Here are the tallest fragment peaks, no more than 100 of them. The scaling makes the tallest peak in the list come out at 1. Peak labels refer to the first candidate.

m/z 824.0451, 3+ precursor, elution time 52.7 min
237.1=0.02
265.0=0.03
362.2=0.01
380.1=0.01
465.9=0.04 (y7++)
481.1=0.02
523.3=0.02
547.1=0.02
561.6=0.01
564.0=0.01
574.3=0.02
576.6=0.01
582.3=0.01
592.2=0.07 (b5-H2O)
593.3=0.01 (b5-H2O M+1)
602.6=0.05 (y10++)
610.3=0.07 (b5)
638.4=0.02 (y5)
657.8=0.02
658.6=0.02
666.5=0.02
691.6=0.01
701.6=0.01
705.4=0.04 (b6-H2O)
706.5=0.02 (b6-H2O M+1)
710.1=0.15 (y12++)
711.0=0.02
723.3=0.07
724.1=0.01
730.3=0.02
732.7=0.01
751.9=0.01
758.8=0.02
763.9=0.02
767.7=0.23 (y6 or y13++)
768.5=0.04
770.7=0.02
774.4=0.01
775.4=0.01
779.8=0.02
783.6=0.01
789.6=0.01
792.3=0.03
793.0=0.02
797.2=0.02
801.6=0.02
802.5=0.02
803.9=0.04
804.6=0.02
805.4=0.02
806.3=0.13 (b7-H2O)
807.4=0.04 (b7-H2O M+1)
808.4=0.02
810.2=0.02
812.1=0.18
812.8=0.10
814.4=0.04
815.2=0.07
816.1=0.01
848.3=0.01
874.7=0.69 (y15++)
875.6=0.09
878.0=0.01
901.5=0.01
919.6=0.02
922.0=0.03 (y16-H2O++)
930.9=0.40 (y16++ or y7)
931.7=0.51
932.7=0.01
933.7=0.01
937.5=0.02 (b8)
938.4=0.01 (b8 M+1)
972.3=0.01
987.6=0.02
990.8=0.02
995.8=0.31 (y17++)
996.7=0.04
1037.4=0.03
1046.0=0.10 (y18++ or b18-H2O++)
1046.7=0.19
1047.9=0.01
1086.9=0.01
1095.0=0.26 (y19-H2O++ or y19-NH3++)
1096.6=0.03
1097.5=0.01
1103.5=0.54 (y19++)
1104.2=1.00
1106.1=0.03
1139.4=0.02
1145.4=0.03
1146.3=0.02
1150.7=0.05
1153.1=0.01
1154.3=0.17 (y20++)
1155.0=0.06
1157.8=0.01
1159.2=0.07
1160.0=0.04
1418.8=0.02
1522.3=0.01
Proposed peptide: YTDTEITLDSQGTDYEEFKSK - 0.99
Formula: C107H160N24O43
Calculated mass: 2469.1071 Da
Error: +2.6 ppm
Cleavages seen: 10 of 20
Observed mass: 2469.113 Da
Residues the ladder does not order: D3-T4, T7-L8, S10-Q11, G12-D14, Y15-E16, E17-K21

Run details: The sample was taken from Magallana gigas. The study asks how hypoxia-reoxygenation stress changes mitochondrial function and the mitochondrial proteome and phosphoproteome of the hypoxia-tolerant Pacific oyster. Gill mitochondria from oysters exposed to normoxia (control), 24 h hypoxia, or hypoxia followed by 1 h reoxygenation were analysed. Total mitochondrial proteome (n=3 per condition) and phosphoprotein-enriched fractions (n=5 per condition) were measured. Recorded for this sample: material: gill mitochondria. Enzyme: trypsin. Fragmentation mode: CID. Fragment m/z values are accurate only to about 0.5.